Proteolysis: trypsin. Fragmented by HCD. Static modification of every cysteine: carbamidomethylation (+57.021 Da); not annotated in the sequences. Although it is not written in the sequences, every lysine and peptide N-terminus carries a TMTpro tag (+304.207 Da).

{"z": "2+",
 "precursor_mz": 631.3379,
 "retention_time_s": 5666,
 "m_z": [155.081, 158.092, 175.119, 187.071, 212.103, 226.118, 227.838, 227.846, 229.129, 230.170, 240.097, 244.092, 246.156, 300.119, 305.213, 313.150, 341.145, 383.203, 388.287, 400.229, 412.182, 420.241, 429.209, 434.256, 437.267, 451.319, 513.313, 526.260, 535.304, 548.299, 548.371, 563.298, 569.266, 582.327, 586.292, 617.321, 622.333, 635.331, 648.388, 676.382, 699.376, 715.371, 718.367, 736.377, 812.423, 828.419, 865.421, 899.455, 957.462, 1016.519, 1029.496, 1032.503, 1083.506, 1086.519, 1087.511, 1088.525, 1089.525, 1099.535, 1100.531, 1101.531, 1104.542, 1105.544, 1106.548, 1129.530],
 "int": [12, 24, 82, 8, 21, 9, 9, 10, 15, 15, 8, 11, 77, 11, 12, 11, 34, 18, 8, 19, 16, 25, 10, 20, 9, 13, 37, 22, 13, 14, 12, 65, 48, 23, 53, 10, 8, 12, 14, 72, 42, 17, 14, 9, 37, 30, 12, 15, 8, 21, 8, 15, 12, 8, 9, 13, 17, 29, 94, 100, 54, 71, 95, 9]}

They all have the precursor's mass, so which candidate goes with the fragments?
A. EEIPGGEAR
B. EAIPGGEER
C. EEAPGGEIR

Candidate A, EEIPGGEAR.

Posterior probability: 0.99
Identified fragments: 158.092 = y1-NH3; 175.119 = y1; 212.103 = int(PGG); 229.129 = y2-NH3; 244.092 = int(GGE); 246.156 = y2; 305.213 = whole tag; 341.145 = int(PGGE); 412.182 = int(PGGEA); 434.256 = b1; 535.304 = a2; 563.298 = b2; 569.266 = y6-NH3; 586.292 = y6; 622.333 = precursor-H2O++; 648.388 = a3; 676.382 = b3; 699.376 = y7; 828.419 = y8; 1016.519 = b7
Likely co-fragmented peptide: DQSTEQSPSDLPQR (3+, m/z 631.31): 400.229 = y3; 513.313 = y4; 548.299 = b2; 635.331 = b3; 715.371 = y6; 736.377 = b4; 812.423 = y7; 865.421 = b5; 899.455 = y8